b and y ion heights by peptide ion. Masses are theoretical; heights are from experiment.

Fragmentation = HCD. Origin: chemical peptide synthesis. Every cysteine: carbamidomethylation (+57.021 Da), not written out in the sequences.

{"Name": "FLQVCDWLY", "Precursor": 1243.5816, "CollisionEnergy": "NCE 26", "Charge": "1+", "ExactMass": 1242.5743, "mz_array": [261.160,389.218,481.245,488.287,648.317,756.302,763.344,855.371,949.424,983.429,1062.508,1096.513], "intensity_array": [0.06,0.64,0.05,0.36,0.23,0.15,0.45,0.07,1.00,0.08,0.81,0.03], "ann": ["b2","b3","y3","b4","b5","y5","b6","y6","b7","y7","b8","y8"]}

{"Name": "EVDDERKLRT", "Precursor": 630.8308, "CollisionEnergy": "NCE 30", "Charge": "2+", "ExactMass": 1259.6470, "mz_array": [229.118,276.167,337.227,389.251,401.748,459.262,516.775,517.346,566.309,571.302,588.215,673.447,744.316,872.411], "intensity_array": [0.02,0.03,0.16,0.03,1.00,0.54,0.06,0.04,0.23,0.44,0.01,0.02,0.02,0.01], "ann": ["b2","y2","y5^2","y3","y6^2","y7^2","y8^2","y4","y9^2","b9^2","b5","y5","b6","b7"]}

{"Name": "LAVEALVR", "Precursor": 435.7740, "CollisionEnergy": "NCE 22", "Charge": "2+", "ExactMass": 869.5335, "mz_array": [175.119,185.128,274.187,284.197,343.713,379.232,387.271,413.239,458.309,484.277,587.351,597.361,686.420,757.457], "intensity_array": [0.03,0.64,0.05,0.12,0.39,0.02,0.09,0.05,0.37,0.02,0.67,0.01,1.00,0.34], "ann": ["y1","b2","y2","b3","y6^2","y7^2","y3","b4","y4","b5","y5","b6","y6","y7"]}

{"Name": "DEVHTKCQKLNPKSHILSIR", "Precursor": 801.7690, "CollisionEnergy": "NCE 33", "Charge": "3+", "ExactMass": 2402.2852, "mz_array": [175.119,245.077,288.203,344.145,369.735,375.235,413.251,477.298,481.204,488.319,525.825,563.769,582.252,582.846,601.403,620.311,639.388,677.333,703.436,710.347,725.859,738.462,767.465,789.906,825.494,833.422,847.480,901.952,911.528,958.494,962.051,998.436,1030.581,1050.642,1080.115,1126.531,1164.685,1239.615,1277.769,1353.658], "intensity_array": [0.33,0.65,0.05,0.03,0.07,0.15,0.07,0.09,0.38,0.32,0.61,0.10,0.26,0.19,0.26,0.18,0.06,0.25,0.08,0.07,0.05,0.40,0.06,0.08,1.00,0.06,0.32,0.03,0.45,0.03,0.69,0.05,0.28,0.91,0.05,0.06,0.38,0.03,0.14,0.09], "ann": ["y1","b2","y2","b3","y6^2","y3","y7^2","y8^2","b4","y4","y9^2","b9^2","b5","y10^2","y5","b10^2","y11^2","b11^2","y12^2","b6","b12^2","y6","y13^2","b13^2","y7","b14^2","y14^2","b15^2","y15^2","b16^2","y16^2","b8","y17^2","y9","y18^2","b9","y10","b10","y11","b11"]}

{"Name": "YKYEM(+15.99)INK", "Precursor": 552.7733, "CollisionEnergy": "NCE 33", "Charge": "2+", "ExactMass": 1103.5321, "mz_array": [147.113,261.156,292.166,366.157,374.240,407.194,455.229,471.242,521.275,584.271,650.318,813.381,844.391,941.476,958.434], "intensity_array": [0.26,0.33,0.36,0.01,0.15,0.01,0.14,0.38,0.26,0.03,0.22,1.00,0.04,0.12,0.02], "ann": ["y1","y2","b2","b5^2","y3","y6^2","b3","y7^2","y4","b4","y5","y6","b6","y7","b7"]}

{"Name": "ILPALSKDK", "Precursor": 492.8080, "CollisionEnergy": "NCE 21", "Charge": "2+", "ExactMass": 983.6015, "mz_array": [227.175,379.724,436.266,477.267,590.351,661.388,758.441], "intensity_array": [0.20,1.00,0.04,0.01,0.02,0.01,0.43], "ann": ["b2","y7^2","y8^2","y4","y5","y6","y7"]}

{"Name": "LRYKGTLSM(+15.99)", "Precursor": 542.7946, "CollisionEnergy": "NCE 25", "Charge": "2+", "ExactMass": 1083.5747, "mz_array": [166.053,253.085,270.192,366.169,416.756,433.256,460.272,467.217,486.253,524.238,561.351,618.372,652.333,719.420,815.397,832.504,919.536], "intensity_array": [0.68,1.00,0.10,0.14,0.19,0.04,0.39,0.03,0.03,0.12,0.34,0.08,0.04,0.19,0.12,0.79,0.39], "ann": ["y1","y2","b2","y3","b7^2","b3","b8^2","y4","y8^2","y5","b4","b5","y6","b6","y7","b7","b8"]}

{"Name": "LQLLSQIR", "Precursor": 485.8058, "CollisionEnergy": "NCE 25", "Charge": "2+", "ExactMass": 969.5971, "mz_array": [175.119,242.150,288.203,308.692,355.234,416.262,429.264,468.318,503.294,616.378,729.462,857.520], "intensity_array": [0.03,0.65,0.02,0.01,0.18,0.03,0.05,0.02,0.26,0.37,1.00,0.03], "ann": ["y1","b2","y2","y5^2","b3","y3","y7^2","b4","y4","y5","y6","y7"]}